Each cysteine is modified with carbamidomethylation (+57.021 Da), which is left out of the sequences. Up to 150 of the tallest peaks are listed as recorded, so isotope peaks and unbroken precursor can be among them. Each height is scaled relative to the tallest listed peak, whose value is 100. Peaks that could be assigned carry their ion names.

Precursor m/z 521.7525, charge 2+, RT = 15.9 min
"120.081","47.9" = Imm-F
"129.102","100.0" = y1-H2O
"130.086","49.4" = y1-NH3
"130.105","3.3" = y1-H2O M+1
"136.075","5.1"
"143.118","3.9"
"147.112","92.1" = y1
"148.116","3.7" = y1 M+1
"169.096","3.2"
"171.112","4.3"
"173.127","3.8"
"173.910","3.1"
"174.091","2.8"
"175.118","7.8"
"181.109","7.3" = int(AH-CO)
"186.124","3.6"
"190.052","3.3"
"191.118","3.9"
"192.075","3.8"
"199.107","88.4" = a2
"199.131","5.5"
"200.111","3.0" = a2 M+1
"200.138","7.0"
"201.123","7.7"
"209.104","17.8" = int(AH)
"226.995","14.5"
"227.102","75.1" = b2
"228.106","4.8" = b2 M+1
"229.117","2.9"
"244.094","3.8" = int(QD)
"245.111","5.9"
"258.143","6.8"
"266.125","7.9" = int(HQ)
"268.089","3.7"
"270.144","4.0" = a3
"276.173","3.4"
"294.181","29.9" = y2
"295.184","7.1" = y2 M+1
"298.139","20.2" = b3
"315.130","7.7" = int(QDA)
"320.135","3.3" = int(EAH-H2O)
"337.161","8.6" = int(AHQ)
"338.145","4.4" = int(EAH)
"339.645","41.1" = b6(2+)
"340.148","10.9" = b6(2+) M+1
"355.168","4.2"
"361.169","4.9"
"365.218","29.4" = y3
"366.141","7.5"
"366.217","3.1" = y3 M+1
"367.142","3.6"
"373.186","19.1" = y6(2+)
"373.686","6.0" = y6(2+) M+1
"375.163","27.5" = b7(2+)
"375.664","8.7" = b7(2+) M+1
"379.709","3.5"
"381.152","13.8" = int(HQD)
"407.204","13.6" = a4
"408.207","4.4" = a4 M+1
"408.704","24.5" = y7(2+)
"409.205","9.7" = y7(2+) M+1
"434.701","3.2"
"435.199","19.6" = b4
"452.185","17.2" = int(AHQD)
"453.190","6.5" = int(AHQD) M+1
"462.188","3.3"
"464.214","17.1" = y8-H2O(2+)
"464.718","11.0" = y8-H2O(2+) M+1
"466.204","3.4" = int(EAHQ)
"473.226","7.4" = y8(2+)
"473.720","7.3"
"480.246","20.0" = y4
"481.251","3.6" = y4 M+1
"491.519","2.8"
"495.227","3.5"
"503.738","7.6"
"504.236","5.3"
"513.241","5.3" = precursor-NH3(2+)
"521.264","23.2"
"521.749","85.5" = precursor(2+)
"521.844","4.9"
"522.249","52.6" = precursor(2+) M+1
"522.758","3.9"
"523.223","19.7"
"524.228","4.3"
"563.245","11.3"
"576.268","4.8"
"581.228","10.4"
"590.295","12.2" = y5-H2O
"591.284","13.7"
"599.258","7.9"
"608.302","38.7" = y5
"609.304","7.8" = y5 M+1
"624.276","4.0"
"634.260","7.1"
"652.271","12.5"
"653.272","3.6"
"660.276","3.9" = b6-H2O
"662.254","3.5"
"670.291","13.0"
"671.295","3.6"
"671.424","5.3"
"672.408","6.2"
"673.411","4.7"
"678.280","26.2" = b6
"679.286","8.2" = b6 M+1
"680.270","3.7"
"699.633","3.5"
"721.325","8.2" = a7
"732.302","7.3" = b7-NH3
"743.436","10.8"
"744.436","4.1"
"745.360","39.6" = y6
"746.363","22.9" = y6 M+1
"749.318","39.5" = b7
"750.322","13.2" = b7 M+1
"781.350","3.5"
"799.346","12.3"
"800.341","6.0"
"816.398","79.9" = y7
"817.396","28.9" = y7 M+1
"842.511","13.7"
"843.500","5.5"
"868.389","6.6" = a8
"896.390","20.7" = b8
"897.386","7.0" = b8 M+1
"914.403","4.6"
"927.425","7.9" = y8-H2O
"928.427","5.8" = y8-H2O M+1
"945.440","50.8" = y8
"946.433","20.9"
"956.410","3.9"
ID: PEAHQDAFK
Reliability: high, 99%
Molecular formula: C46H67N13O15
Calculated mass: 1041.4880 Da
Matched intensity: 78%
Backbone bonds with an ion: 8 of 8
Protein: ATP-dependent zinc metalloprotease YME1L1 (YME1L1, Q96TA2)
Termini: one end was not made by the enzyme
Order not fixed by the main ion series: none

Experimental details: organism=Homo sapiens. Conditions of this sample: treatment: bait: KAT6A-P300 fusion. Digestion of the proteins employed trypsin. Which instrument and fragmentation? Orbitrap Exploris 480 and HCD.